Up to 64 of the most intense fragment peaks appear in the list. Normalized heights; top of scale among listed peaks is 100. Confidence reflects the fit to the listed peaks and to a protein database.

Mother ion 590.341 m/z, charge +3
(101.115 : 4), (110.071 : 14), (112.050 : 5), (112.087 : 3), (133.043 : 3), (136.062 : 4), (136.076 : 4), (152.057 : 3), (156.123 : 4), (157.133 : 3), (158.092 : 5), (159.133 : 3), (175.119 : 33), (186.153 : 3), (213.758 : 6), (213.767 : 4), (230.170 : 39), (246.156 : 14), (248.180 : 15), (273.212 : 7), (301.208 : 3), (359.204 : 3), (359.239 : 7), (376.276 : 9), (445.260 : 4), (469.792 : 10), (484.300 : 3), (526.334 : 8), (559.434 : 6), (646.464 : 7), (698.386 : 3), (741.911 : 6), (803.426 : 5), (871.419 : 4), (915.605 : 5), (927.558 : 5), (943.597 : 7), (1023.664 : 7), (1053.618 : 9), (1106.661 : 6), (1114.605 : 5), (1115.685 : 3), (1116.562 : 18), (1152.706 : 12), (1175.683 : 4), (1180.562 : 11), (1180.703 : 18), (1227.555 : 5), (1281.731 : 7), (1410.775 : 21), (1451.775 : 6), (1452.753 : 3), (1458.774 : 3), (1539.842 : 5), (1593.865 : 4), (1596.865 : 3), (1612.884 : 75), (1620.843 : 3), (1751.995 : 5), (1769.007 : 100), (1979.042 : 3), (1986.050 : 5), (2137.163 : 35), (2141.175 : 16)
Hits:
* [TMT6plex]-ANK[TMT6plex]GHSVEEALR [0.98]
Modifications: a TMT 6/10/11-plex tag on the N-terminus and a TMT 6/10/11-plex tag on K3; Elemental formula: C70[13C]8H131N21[15N]2O23; Calculated mass: 1767.9997 Da; Protein: Epiplakin (EPPK1, P58107); Species: Homo sapiens; Measured neutral mass: 1768.001 Da; Residues whose order the peaks leave open: N2-H5, V7-E8, A10-L11
Fragment annotation:
* 110.071 = Imm-H
* 112.087 = Imm-R-NH3
* 158.092 = y1-NH3
* 175.119 = y1
* 230.170 = intact tag
* 273.212 = a1
* 301.208 = b1
* 359.239 = y3
* 698.386 = y6-H2O
* 803.426 = y7
* 1053.618 = b6
* 1281.731 = b8
* 1410.775 = b9
* 1451.775 = y11-NH3
* 1769.007 = p

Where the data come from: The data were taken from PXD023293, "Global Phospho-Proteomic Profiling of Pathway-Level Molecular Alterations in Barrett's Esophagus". The biological source of the sample is Homo sapiens. Experimental condition: material: esophageal biopsy; multiplexed: Barrett's esophagus, paired adjacent normal and non-Barrett's control biopsies. Digestion protease: trypsin. Data were collected on Q Exactive HF-X. Fragment peaks have been charge-reduced to 1+ wherever their charge could be determined.